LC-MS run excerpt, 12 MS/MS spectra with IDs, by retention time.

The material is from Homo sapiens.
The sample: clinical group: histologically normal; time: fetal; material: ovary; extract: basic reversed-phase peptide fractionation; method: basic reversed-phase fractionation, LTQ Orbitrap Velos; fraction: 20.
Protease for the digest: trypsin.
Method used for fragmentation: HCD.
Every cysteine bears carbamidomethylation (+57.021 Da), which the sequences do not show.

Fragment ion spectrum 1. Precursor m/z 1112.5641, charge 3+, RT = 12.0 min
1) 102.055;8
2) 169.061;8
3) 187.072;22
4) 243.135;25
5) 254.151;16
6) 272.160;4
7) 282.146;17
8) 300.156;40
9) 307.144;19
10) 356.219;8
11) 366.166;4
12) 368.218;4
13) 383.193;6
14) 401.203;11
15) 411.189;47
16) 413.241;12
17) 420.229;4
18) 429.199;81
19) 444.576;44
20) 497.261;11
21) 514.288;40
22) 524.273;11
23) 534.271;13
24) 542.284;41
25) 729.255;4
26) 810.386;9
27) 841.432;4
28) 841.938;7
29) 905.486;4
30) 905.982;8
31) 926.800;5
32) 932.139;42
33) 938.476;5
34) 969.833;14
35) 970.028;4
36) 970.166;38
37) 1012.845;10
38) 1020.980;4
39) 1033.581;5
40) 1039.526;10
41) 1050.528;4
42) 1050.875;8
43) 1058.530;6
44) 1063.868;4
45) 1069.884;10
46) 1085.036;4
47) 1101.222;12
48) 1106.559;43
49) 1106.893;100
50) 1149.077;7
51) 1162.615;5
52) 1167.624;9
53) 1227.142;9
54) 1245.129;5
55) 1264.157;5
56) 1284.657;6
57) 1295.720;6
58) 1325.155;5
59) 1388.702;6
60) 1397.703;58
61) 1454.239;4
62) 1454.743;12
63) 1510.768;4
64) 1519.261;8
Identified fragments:
102.055: a1
169.061: b2-H2O
187.072: b2
243.135: int(LE)
272.160: a3
282.146: b3-H2O
300.156: b3
307.144: y2
356.219: int(LEL)
401.203: a4
411.189: b4-H2O
413.241: int(GLEL)
420.229: y3
429.199: b4
514.288: a5
524.273: b5-H2O
534.271: y4
542.284: b5
729.255: int(PEDEEE)
810.386: y6
841.432: y13++
841.938: y13++ 13C
905.486: y14++
938.476: y7
1012.845: y24+++
1020.980: b17++
1033.581: y16++
1039.526: y8
1085.036: b18++
1106.559: precursor-H2O+++
1106.893: precursor-NH3+++
1149.077: b19++
1162.615: y18++
1167.624: y9
1227.142: y19++
1284.657: y20++
1295.720: y10
1388.702: y22-H2O++
1397.703: y22++
1454.239: y23++
1454.743: y23++ 13C
Top hit: EGLELPEDEEEKKKQEEKKTKFENLCK, firm
Mods: only the fixed ones
Formula: C143H235N37O52S

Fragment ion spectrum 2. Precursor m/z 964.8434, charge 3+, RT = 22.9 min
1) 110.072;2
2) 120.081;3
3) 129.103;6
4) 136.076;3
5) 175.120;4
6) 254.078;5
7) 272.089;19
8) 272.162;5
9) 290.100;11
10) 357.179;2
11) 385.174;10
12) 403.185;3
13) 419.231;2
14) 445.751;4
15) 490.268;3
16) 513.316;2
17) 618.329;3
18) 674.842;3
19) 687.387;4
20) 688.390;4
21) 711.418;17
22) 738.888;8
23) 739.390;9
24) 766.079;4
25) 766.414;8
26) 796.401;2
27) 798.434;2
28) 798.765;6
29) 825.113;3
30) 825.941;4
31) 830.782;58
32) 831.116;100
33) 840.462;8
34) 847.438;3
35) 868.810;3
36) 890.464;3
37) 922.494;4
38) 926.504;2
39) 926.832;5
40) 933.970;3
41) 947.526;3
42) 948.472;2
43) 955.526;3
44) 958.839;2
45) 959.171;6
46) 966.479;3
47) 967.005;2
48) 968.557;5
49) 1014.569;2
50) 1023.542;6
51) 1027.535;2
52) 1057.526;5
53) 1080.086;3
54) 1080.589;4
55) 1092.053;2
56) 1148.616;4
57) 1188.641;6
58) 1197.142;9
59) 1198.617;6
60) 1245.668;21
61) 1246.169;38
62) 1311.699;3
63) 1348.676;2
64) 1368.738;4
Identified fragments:
110.072: imm H
136.076: imm Y
175.120: y1
272.089: b3-H2O
290.100: b3
385.174: b4-H2O
403.185: b4
513.316: y4
674.842: y11++
687.387: int(PPHILE)
711.418: y6
738.888: y12++
739.390: y12++ 13C
796.401: y13++
840.462: y7
847.438: b8
926.504: y24+++
926.832: y24+++ 13C
958.839: precursor-H2O+++
959.171: precursor-NH3+++
967.005: y16++
968.557: y8
1023.542: y17++
1080.086: y18++
1080.589: y18++ 13C
1148.616: y19++
1188.641: b11
1197.142: y20++
1245.668: y21++
1246.169: y21++ 13C
1348.676: y11
Top hit: DSSLPPHILEVIDKCGYKEPTPIQR, firm
Mods: only the fixed ones
Formula: C128H206N34O40S
Organism: Homo sapiens

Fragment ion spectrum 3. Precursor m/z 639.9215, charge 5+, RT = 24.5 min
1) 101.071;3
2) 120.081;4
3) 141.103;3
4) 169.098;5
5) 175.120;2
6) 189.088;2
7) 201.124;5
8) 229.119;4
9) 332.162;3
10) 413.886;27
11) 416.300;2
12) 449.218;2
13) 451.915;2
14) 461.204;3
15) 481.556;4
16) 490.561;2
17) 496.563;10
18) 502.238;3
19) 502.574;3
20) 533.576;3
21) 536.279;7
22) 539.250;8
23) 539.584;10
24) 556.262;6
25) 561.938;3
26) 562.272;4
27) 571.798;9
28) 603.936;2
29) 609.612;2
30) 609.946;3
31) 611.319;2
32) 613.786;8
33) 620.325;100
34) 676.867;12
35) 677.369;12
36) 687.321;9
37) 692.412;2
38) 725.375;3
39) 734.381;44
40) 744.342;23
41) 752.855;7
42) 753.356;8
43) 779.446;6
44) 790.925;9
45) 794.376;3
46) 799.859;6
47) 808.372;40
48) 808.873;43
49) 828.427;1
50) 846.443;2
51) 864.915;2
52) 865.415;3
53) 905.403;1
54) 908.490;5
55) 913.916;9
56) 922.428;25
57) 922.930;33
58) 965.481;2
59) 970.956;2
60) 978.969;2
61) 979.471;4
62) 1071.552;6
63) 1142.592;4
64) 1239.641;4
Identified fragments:
101.071: imm Q
120.081: imm F
141.103: int(PA-CO)
169.098: int(PA)
175.120: y1
189.088: b2
201.124: int(LD-CO)
229.119: int(LD)
332.162: int(PAY)
413.886: y10+++
416.300: y3
461.204: int(PAYE)
496.563: b13+++
536.279: y8++
539.250: b14+++
539.584: b14+++ 13C
571.798: y9++
611.319: y10-H2O++
613.786: b11++
620.325: y10++
676.867: y11++
677.369: y11++ 13C
687.321: b12++
692.412: y5
725.375: y12-H2O++
734.381: y12++
744.342: b13++
779.446: y6
790.925: y13++
799.859: b14-NH3++
808.372: b14++
808.873: b14++ 13C
828.427: b8
846.443: y14-NH3++
864.915: b15++
865.415: b15++ 13C
908.490: y7
913.916: b16-NH3++
922.428: b16++
922.930: b16++ 13C
965.481: b9
978.969: b17++
979.471: b17++ 13C
1071.552: y8
1142.592: y9
1239.641: y10
Top hit: STDRLPSAHTCFNQLDLPAYESFEKLR, firm
Mods: only the fixed ones
Formula: C140H215N39O45S
Organism: Homo sapiens

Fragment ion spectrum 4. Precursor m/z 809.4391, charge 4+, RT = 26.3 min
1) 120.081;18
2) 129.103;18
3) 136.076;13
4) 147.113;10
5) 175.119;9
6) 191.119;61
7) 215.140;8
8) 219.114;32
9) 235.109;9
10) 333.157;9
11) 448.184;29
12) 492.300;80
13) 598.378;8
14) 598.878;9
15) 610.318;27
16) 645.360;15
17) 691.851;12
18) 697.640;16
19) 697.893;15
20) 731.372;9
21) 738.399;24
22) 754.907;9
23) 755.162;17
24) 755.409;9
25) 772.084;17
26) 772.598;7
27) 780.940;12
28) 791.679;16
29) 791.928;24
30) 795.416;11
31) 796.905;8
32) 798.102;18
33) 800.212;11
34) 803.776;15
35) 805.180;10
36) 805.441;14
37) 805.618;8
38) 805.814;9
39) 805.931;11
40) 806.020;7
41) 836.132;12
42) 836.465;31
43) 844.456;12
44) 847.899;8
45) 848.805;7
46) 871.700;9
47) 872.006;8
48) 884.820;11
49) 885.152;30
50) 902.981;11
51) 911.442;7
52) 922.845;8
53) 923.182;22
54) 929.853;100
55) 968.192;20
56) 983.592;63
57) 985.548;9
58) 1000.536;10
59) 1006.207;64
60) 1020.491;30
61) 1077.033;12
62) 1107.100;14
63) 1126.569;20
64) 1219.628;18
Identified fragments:
120.081: imm F
129.103: y1-H2O
136.076: imm Y
147.113: y1
191.119: a2
219.114: b2
333.157: b3
448.184: b4
492.300: y10++
598.378: y12++
598.878: y12++ 13C
645.360: y7
754.907: y27++++
755.162: y27++++ 13C
755.409: y27++++ 13C2
780.940: y15++
791.679: y28++++
791.928: y28++++ 13C
805.180: precursor-NH3++++
929.853: y25+++
968.192: y26+++
983.592: y10
1006.207: y27+++
1020.491: b17++
1077.033: b18++
1126.569: b19++
Top hit: AFNDPFIQKEKENLSYDLVPLKN[Deamidated]GGVGIK, good
Mods: deamidation on N23
Formula: C148H232N36O45
Organism: Homo sapiens

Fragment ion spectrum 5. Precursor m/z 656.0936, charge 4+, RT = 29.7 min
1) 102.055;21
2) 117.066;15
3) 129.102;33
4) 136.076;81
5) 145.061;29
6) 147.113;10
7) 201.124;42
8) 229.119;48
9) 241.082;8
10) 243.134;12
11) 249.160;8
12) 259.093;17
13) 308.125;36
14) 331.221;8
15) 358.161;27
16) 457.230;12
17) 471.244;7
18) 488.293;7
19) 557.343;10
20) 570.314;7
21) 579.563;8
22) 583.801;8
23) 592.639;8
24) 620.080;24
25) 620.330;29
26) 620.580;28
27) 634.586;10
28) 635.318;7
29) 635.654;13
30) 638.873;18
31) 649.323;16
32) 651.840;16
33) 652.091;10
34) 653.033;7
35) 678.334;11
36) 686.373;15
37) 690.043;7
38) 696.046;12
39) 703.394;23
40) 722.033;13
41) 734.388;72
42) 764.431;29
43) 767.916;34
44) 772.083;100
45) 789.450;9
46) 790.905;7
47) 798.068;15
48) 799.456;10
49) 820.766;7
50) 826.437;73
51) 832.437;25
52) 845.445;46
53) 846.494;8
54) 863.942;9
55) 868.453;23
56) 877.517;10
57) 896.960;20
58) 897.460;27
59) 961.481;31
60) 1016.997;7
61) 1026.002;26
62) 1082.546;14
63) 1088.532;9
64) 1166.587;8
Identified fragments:
102.055: imm E
117.066: a2
129.102: y1-H2O
136.076: imm Y
145.061: b2
147.113: y1
308.125: b3
358.161: int(IDE)
488.293: y12+++
620.080: y20++++
620.330: y20++++ 13C
620.580: y20++++ 13C2
651.840: precursor-NH3++++
652.091: precursor-NH3++++ 13C
653.033: y16+++
696.046: y17+++
734.388: y18+++
772.083: y19+++
789.450: y13++
826.437: y20+++
845.445: y21+++
Top hit: SGYIDEHELDALLKDLYEKNKK, good
Mods: none
Formula: C117H185N29O39
Organism: Homo sapiens

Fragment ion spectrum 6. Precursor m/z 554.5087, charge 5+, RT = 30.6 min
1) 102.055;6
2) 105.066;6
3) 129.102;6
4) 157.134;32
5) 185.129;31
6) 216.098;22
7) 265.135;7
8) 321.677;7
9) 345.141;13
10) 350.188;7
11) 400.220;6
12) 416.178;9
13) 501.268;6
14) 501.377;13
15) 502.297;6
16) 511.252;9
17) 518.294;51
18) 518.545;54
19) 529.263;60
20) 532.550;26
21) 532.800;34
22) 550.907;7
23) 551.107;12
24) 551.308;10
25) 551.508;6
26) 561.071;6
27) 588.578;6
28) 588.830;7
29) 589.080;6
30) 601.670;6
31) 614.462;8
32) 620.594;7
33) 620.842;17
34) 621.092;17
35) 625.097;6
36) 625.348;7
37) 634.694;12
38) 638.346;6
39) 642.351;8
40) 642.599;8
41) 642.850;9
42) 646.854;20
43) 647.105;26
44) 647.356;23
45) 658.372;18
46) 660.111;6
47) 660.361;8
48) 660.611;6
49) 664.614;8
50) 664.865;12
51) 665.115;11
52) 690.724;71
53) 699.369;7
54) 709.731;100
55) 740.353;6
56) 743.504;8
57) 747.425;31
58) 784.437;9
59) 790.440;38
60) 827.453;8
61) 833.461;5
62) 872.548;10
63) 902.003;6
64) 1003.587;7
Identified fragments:
102.055: imm E
129.102: y1-H2O
157.134: a2
185.129: b2
216.098: int(SQ)
345.141: int(SQE)
400.220: b4
416.178: int(ASQE)
501.268: a5
501.377: y4
502.297: y8++
511.252: b5-H2O
529.263: b5
550.907: precursor-H2O^5
551.107: precursor-NH3^5
551.308: precursor-NH3^5 13C
551.508: precursor-NH3^5 13C2
601.670: y15+++
614.462: y5
634.694: y16+++
642.351: b6
658.372: y17+++
690.724: y18+++
699.369: b7
709.731: y19+++
743.504: y6
747.425: y20+++
790.440: y21+++
872.548: y7
902.003: y15++
1003.587: y8
Top hit: IASQELGPAVDKDKEALMEEILKLK, firm
Mods: none
Formula: C122H210N30O40S
Organism: Homo sapiens

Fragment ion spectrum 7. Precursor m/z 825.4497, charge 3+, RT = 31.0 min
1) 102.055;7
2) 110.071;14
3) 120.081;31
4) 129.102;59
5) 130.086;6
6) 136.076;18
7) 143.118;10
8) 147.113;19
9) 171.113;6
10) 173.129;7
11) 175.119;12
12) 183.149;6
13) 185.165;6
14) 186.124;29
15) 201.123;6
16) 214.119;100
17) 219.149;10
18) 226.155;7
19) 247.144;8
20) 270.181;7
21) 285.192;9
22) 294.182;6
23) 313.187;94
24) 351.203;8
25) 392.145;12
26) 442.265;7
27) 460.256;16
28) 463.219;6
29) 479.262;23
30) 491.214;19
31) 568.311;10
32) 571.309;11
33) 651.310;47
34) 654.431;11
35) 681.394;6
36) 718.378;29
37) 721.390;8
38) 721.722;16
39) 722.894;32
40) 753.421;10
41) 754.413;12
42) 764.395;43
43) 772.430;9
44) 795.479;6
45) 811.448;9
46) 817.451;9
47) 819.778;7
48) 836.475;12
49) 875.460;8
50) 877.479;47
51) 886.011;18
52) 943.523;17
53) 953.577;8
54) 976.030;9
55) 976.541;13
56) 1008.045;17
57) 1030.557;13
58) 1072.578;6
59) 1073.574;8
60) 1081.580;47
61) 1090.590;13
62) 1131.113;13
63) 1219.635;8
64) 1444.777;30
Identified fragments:
102.055: imm E
120.081: imm F
129.102: y1-H2O
130.086: y1-NH3
143.118: int(IG-CO)
147.113: y1
171.113: int(IG)
186.124: a2
214.119: b2
219.149: int(VF-CO)
226.155: int(PK)
247.144: int(VF)
285.192: a3
294.182: y2
313.187: b3
351.203: y3
392.145: int(FED)
442.265: int(DVKV)
460.256: b4
479.262: y5
491.214: int(VFED)
568.311: int(PKENV)
651.310: y7
681.394: int(PKENVL)
721.390: y20+++
721.722: y20+++ 13C
722.894: y14++
754.413: y21+++
764.395: y8
772.430: y15++
819.778: precursor-NH3+++
836.475: y16++
877.479: y9
886.011: y17++
943.523: y18++
976.541: y10
1008.045: y19++
1030.557: b9
1072.578: y11-H2O
1081.580: y20++
1090.590: y11
1131.113: y21++
1219.635: y12
1444.777: y14
Top hit: [Carbamyl]-GIVFEDVKVPKENVLIGDGAGFK, firm
Mods: carbamylation on the N-terminus
Formula: C113H180N28O34
Organism: Homo sapiens

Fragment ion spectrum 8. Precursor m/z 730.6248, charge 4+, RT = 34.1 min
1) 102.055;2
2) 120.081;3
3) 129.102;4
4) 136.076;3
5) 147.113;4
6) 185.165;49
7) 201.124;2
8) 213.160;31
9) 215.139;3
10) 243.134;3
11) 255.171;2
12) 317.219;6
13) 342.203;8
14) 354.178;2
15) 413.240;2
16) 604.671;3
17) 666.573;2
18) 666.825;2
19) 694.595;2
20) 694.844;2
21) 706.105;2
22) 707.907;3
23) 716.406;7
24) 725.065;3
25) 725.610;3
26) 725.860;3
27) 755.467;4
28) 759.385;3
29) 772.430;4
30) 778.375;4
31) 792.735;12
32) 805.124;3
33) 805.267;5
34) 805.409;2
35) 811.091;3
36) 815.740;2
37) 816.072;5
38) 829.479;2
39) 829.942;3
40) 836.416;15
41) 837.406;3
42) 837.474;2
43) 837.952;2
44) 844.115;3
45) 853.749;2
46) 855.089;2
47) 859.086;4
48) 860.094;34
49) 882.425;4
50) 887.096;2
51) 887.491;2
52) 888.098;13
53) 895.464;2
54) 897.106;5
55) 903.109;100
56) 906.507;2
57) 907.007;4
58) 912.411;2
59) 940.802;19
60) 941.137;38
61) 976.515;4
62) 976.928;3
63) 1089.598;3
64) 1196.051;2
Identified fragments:
102.055: imm E
120.081: imm F
129.102: y1-H2O
147.113: y1
185.165: a2
213.160: b2
215.139: int(LE-CO)
243.134: int(LE)
317.219: y3
342.203: b3
413.240: b4
707.907: y12++
755.467: y7
772.430: y13++
792.735: y20+++
829.942: y14++
836.416: y21+++
860.094: y22+++
895.464: y15++
903.109: y23+++
940.802: y24+++
941.137: y24+++ 13C
Top hit: VLEAMTERAEMDEVERFQPLLDGLK, firm
Mods: none
Formula: C126H207N33O42S2
Organism: Homo sapiens

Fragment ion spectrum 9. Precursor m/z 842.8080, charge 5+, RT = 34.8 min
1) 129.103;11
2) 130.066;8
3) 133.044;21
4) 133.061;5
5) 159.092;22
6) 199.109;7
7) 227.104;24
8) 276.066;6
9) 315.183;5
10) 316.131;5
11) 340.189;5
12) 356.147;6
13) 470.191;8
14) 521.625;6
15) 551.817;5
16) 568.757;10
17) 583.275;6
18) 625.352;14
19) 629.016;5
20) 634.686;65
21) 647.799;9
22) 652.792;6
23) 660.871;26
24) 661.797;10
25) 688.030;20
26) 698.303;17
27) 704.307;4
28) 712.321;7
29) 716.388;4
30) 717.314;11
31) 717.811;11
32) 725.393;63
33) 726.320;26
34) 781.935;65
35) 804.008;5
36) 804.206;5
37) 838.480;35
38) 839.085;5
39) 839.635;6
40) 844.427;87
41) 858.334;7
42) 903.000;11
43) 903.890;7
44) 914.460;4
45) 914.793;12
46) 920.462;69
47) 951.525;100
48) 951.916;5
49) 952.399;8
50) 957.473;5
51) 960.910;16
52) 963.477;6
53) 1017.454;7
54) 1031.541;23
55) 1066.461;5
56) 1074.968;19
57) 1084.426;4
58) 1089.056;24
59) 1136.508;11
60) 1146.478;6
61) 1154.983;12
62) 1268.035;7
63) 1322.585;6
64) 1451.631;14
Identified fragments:
129.103: y1-H2O
133.044: imm C(cam)
159.092: imm W
199.109: int(EP-CO)
227.104: int(EP)
276.066: int(DC)
315.183: b2
316.131: int(WE)
340.189: int(PEL)
356.147: int(EPE)
470.191: int(PEEN)
521.625: y14+++
551.817: y10++
568.757: b10++
583.275: int(PEENL)
625.352: y11++
634.686: y17+++
652.792: b11-H2O++
660.871: y12++
661.797: b11++
688.030: y18+++
698.303: int(PEENLD)
716.388: y13-H2O++
717.314: b12-H2O++
717.811: b12-NH3++
725.393: y13++
726.320: b12++
781.935: y14++
838.480: y15++
903.000: y16++
903.890: b15++
920.462: y24+++
951.525: y17++
952.399: b16-NH3++
960.910: b16++
963.477: y25+++
1017.454: b17++
1031.541: y18++
1066.461: b18-NH3++
1074.968: b18++
1089.056: y19++
1136.508: b10
1146.478: b19-NH3++
1154.983: b19++
1268.035: b21++
1322.585: b11
1451.631: b12
Top hit: WKGFTDADNTWEPEENLDCPELIEAFLNSQKAGKEK, good
Mods: only the fixed ones
Formula: C186H277N47O63S
Organism: Homo sapiens

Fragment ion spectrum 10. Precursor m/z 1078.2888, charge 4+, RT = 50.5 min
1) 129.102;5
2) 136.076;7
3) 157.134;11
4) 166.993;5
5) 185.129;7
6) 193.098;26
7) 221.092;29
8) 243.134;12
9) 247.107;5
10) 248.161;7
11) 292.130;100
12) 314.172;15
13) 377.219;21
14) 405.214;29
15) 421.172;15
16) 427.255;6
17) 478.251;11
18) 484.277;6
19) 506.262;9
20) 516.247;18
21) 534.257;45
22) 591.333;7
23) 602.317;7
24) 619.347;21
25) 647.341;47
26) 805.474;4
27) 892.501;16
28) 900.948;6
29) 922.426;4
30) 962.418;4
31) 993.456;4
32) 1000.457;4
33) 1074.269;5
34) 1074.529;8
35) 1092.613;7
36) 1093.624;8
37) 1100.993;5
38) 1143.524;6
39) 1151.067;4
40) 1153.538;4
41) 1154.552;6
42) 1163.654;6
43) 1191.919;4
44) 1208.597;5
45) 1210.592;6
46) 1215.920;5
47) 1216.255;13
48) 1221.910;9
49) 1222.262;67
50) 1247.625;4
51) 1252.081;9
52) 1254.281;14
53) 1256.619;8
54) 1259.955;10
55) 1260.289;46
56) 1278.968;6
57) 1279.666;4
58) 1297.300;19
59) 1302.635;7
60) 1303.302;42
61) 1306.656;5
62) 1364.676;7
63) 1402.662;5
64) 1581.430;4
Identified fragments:
129.102: y1-H2O
136.076: imm Y
157.134: int(AI-CO)
185.129: int(AI)
193.098: a2
221.092: b2
243.134: int(IE)
248.161: y2
292.130: b3
314.172: int(AIE)
377.219: a4
405.214: b4
427.255: int(AIEL)
478.251: y4
506.262: a5
516.247: b5-H2O
534.257: b5
591.333: y5
619.347: a6
647.341: b6
805.474: y7
892.501: y8
1092.613: y10
1093.624: y10 13C
1163.654: y11
1302.635: y35+++
Top hit: GYAIELPEDIEENRAVPDMLKDMATETDASLSTLLTETK, good
Mods: none
Formula: C184H301N45O69S2
Organism: Homo sapiens

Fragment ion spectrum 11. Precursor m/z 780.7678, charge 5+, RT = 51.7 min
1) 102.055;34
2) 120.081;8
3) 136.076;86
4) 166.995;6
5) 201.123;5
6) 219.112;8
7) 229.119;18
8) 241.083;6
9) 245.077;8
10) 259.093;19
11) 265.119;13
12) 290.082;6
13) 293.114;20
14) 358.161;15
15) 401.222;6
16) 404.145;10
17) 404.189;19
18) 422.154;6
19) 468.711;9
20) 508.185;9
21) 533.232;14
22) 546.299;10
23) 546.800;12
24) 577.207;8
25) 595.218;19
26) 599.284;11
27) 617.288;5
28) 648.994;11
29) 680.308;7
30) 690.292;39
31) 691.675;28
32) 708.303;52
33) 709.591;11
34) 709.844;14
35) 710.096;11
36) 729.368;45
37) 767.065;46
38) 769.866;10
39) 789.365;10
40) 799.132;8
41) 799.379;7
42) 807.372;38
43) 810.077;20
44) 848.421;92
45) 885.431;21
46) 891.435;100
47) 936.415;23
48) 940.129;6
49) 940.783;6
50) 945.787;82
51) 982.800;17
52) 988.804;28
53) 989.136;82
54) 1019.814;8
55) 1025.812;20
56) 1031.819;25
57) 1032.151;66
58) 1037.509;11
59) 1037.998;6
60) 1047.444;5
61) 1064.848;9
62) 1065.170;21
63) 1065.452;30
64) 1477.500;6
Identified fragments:
102.055: imm E
120.081: imm F
136.076: imm Y
201.123: int(SI)
219.112: b2
229.119: int(VE)
241.083: int(EE-H2O)
245.077: int(ED)
259.093: int(EE)
265.119: int(EY-CO)
290.082: int(CE)
293.114: int(EY)
358.161: int(VEE)
404.145: int(EEY-H2O)
422.154: int(EEY)
508.185: b4
546.299: y9++
546.800: y9++ 13C
577.207: b5-H2O
595.218: b5
680.308: a6
690.292: b6-H2O
691.675: y17+++
708.303: b6
729.368: y18+++
767.065: y19+++
789.365: b7-H2O
807.372: b7
810.077: y20+++
848.421: y21+++
891.435: y22+++
936.415: b8
945.787: y23+++
988.804: y24+++
989.136: y24+++ 13C
1031.819: y25+++
1032.151: y25+++ 13C
1047.444: b9-H2O
1064.848: y26+++
1065.452: b9
Top hit: FACESIVEEYEDELIEFFSREADNVKDKLCSK, good
Mods: only the fixed ones
Formula: C170H259N41O60S2
Organism: Homo sapiens

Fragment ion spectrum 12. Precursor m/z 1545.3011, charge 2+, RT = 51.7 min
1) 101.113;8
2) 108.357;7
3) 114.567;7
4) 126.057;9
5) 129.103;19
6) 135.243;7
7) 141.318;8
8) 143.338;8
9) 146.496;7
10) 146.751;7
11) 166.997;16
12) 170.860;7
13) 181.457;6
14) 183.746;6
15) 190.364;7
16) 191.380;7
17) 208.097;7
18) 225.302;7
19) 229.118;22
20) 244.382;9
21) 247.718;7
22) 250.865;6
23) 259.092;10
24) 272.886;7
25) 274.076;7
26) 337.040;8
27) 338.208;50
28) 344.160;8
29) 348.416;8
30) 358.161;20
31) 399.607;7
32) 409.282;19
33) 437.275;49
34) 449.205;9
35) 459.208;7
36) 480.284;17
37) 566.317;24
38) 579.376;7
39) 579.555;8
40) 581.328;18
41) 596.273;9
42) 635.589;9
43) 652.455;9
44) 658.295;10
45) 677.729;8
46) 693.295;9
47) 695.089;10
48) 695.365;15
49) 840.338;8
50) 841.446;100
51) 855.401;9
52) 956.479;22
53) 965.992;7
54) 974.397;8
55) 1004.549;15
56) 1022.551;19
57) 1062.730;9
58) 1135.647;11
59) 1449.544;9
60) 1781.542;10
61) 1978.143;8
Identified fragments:
129.103: y1-H2O
208.097: b2-NH3
229.118: int(VE)
259.092: int(EE)
338.208: b3
358.161: int(VEE)
409.282: a4
437.275: b4
449.205: int(PYTS)
480.284: y4
566.317: b5
581.328: y5
596.273: int(PYTSF)
695.365: b6
841.446: y7
956.479: y8
1004.549: b9-H2O
1022.551: b9
1135.647: b10
Top hit: [Gln->pyro-Glu]-QIIVEEAKQILVGDIGDTVEDPYTSFVK, good
Mods: cyclisation to pyroglutamate on the N-terminus
Formula: C140H221N31O47
Organism: Homo sapiens